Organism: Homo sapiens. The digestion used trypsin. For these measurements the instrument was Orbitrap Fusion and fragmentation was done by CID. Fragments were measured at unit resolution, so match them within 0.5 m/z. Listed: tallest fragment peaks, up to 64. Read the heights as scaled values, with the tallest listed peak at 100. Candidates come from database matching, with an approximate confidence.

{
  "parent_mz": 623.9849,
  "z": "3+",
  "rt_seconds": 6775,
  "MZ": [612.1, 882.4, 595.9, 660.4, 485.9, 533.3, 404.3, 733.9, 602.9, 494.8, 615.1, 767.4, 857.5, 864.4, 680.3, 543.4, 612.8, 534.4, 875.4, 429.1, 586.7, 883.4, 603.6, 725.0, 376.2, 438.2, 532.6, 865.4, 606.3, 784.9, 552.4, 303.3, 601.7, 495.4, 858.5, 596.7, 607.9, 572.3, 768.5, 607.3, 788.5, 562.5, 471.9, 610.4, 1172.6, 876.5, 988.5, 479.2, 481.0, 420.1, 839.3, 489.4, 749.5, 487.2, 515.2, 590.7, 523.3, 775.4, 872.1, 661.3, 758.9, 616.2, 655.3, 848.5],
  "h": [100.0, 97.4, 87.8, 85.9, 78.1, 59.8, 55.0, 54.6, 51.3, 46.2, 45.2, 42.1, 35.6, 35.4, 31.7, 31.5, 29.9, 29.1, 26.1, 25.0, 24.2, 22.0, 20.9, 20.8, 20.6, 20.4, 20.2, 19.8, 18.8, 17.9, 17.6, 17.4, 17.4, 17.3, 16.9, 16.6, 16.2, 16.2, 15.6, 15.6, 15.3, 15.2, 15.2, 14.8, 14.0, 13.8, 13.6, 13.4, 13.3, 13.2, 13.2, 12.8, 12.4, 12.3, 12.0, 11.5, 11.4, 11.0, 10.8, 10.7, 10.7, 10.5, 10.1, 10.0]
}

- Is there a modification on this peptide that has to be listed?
  Yes, report a TMT 6/10/11-plex tag on the N-terminus.

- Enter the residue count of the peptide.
  Residues: 14.

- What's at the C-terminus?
  Arginine, symbol R.

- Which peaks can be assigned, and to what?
  404.3 (y3+) | 533.3 (y4+) | 680.3 (y5+) | 767.4 (y6+) | 882.4 (y7+) | 572.3 (b3+) | 788.5 (b5+) | 875.4 (b6+) | 988.5 (b7+) | 494.8 (b7++) | 552.4 (b8++) | 595.9 (b9++) | 733.9 (b11++) | 848.5 (b13++) | 515.2 (y4-H2O+) | 857.5 (b6-H2O+) | 485.9 (b7-H2O++) | 543.4 (b8-H2O++) | 1172.6 (b9-H2O+) | 660.4 (b10-H2O++) | 725.0 (b11-H2O++) | 775.4 (b12-H2O++) | 303.3 (y2+ or a1+) | 768.5 (y6+ isotope) | 876.5 (b6+ isotope) | 883.4 (y7+ isotope)

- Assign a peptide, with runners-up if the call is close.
  [+229.1629]-TLQTDSIDSFETQR [secure]

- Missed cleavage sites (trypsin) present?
  No site was missed.

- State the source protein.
  Retinoblastoma-associated protein (RB1, P06400), residues 342 to 355.

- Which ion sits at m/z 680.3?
  You are looking at y5+ at m/z 680.3, which corresponds to the last 5 residues (FETQR), charge 1+.